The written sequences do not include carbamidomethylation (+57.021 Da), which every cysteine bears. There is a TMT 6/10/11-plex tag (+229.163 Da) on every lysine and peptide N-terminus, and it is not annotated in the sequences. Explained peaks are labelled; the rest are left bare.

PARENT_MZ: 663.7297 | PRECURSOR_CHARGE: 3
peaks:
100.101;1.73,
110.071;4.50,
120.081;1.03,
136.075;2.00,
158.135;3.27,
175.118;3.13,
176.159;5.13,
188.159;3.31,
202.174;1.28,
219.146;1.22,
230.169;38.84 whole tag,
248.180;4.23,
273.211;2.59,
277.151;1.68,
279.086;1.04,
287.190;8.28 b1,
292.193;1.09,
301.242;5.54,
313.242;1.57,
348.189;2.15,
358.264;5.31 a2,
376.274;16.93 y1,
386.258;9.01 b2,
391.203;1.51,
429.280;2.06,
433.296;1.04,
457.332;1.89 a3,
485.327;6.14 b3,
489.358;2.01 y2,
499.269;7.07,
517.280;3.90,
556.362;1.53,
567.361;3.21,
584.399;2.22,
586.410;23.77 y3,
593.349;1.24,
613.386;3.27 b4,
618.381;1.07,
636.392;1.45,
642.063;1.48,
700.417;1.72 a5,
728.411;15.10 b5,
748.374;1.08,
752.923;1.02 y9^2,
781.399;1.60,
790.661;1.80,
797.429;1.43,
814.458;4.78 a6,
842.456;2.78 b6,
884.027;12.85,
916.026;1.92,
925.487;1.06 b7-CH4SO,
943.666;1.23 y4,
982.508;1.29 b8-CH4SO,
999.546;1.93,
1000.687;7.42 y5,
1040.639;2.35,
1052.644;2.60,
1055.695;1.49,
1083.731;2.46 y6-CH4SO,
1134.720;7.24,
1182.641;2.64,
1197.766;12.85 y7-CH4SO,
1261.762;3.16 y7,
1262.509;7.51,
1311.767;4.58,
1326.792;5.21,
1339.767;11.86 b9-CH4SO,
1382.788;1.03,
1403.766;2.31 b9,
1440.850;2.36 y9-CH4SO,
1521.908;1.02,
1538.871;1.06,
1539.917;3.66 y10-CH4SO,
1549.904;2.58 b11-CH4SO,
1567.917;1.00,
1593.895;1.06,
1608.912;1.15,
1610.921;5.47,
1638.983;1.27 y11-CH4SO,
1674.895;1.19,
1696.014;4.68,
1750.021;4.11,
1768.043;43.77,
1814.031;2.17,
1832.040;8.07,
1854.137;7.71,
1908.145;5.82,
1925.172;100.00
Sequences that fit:
- GVVQDNM[+15.9949]GKPIK (99%)
Mods: oxidation on M7
Calculated monoisotopic mass: 1988.1697 Da
Mass error: -1.2 ppm
Explained intensity: 38%
Backbone bonds with an ion: 11 of 11
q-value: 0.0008
Protein match: Peptidase M14 domain-containing protein (NEMVEDRAFT_v1g836, A7SWF6)
Species: Nematostella vectensis
Precursor neutral mass: 1988.167 Da

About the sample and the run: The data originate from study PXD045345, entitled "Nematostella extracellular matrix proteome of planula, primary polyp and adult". The biological material was derived from Nematostella vectensis. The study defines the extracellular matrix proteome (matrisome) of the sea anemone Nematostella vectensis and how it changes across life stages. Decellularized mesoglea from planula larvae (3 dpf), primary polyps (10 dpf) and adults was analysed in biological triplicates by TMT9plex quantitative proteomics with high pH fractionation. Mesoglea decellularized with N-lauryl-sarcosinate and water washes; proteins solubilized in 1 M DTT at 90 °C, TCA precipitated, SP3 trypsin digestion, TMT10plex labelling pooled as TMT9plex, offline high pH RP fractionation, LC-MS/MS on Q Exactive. Sample details: material: decellularized mesoglea (extracellular matrix). Proteolysis: trypsin. Acquired on Q Exactive.